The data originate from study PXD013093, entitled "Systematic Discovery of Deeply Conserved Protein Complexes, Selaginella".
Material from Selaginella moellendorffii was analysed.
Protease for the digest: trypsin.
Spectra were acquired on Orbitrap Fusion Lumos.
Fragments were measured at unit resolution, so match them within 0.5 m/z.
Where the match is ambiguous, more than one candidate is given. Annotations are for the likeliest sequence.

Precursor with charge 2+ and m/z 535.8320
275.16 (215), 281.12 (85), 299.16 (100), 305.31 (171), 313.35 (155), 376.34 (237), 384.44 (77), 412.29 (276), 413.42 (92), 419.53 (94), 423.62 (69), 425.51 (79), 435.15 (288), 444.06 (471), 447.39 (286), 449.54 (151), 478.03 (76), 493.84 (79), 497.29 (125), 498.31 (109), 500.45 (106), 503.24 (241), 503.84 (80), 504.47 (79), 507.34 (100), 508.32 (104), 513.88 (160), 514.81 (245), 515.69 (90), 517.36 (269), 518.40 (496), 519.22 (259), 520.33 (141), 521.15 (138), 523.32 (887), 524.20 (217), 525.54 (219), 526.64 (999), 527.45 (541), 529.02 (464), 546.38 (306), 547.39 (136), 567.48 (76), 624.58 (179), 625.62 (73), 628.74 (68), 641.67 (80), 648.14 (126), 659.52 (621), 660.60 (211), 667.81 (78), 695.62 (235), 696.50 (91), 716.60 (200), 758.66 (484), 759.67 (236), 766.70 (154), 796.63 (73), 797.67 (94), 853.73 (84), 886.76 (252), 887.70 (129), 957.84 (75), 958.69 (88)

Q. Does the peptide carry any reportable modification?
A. Nope.

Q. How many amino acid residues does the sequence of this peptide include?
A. 11 residues in total.

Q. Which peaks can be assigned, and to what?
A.
ion	m/z
y3+ +SAK	305.31
y4+ +A	376.34
y5+ +A	447.39
y6+ +V	546.38
y7+ +I	659.52
y8+ +V	758.66
y9+ +Q	886.76
y9++	444.06
y10+ +A	957.84
b3+ +IAQ	313.35
b4+ +V	412.29
b5+ +I	525.54
b6+ +V	624.58
b7+ +A	695.62
b8+ +A	766.70
b9+ +S	853.73
a4+	384.44
precursor-H2O++	526.64
b4+ 13C	413.42
y6+ 13C	547.39
b6+ 13C	625.62
y7+ 13C	660.60
b7+ 13C	696.50
y8+ 13C	759.67
y9+ 13C	887.70

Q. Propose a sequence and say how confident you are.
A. IAQVIVAASAK
Match confidence: 0.99